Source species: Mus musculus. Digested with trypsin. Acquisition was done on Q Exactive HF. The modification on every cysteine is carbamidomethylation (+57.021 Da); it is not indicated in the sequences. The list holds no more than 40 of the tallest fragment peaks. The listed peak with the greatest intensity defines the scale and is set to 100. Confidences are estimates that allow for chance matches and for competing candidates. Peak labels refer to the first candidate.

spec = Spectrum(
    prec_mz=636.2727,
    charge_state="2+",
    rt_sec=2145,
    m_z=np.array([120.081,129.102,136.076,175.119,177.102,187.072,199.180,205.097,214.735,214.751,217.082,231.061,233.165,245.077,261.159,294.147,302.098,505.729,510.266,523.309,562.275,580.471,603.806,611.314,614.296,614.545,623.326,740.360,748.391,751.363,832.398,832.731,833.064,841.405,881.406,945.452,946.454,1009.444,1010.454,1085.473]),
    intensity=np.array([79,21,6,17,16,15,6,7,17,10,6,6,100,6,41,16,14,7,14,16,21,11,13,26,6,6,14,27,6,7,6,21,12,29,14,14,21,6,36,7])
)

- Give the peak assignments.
  175.119 -> y1 +R, 510.266 -> y4 +TFS, 611.314 -> y5 +T, 740.360 -> y6 +E, 841.405 -> y7 +T, 1085.473 -> y9 +DE, 187.072 -> b2 +AD, 302.098 -> b3 +D, 120.081 -> immonium F

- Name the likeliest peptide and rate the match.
  ADDETETTFSR (0.99)